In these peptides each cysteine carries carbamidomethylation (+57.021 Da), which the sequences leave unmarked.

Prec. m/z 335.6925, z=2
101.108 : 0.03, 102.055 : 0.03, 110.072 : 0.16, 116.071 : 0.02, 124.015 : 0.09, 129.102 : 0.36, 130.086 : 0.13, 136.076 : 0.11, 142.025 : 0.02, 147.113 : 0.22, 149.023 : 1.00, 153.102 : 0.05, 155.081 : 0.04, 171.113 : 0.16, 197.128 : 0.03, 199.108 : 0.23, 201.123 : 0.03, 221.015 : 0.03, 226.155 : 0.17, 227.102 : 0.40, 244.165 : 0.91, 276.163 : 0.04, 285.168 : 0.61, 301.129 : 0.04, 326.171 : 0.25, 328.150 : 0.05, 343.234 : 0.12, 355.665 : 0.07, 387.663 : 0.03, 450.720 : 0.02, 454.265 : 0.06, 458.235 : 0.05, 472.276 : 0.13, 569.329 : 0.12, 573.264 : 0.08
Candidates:
#1 TPLAATP - 70%
Measured neutral mass: 669.370 Da
Fragment assignments: 116.071 y1, 171.113 a2, 199.108 b2, 454.265 b5, 472.276 y5, 569.329 y6

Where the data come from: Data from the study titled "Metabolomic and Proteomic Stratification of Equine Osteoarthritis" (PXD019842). The sample was prepared from Equus caballus. Experimental condition: material: synovial fluid; extract: ProteoMiner depleted. Digestion of the proteins employed trypsin. Data were collected on Q Exactive.